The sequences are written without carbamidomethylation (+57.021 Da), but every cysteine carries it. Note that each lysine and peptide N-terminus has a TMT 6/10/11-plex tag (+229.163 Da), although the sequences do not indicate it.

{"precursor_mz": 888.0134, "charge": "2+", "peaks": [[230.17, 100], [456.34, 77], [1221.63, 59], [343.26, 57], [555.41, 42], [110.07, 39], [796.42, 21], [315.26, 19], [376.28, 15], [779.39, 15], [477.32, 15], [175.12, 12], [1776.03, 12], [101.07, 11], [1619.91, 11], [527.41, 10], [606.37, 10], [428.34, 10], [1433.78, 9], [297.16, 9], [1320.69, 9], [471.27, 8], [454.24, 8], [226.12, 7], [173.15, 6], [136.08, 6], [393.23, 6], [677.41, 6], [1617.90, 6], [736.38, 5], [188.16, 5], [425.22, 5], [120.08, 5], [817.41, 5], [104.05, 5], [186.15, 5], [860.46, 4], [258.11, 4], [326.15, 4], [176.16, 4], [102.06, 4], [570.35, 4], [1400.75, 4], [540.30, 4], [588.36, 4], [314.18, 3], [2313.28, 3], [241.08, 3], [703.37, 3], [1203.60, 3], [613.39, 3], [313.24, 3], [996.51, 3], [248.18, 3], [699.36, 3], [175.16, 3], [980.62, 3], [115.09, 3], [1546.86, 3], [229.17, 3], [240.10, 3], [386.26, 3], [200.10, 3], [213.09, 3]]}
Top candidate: LLVPQAQPPMPAQR (confidence 99%)
Chemical formula: C77[13C]4H136N21[15N]O20S; Precursor mass error: -0.2 ppm; From protein: SWI/SNF-related matrix-associated actin-dependent regulator of chromatin subfamily D member 2 (SMARCD2, Q92925); Position in protein: 119-132; Measured neutral mass: 1774.012 Da; Order not fixed by the main ion series: P4-Q7, P9-M10, P11-Q13
Fragment ions:
  101.07 imm. Q
  104.05 imm. M
  175.12 y1
  230.17 intact tag
  297.16 PQA internal
  315.26 a1
  326.15 PPM internal
  343.26 b1
  425.22 PQAQ internal
  428.34 a2
  454.24 y4-NH3
  456.34 b2
  471.27 y4
  527.41 a3
  555.41 b3
  699.36 y6
  779.39 y7-NH3
  796.42 y7
  1203.60 y11-NH3

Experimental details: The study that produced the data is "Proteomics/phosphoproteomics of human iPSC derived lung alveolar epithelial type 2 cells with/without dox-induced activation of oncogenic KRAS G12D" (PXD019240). Taxon: Homo sapiens. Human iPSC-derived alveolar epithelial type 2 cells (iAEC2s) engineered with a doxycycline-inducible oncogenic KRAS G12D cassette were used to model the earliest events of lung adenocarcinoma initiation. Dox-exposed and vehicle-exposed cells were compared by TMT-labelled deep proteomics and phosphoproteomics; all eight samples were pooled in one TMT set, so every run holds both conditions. The sample: strain: iPSC line with NKX2-1 GFP and SFTPC tdTomato reporters; material: iPSC-derived alveolar epithelial type 2 cells; genotype: doxycycline-inducible KRAS G12D in AAVS1; extract: whole proteome; tmt mix: doxycycline vs vehicle. The protein sample was treated with trypsin for digestion. What were the spectra measured on? Q Exactive HF-X. Note that fragments of known charge are reported as if singly charged.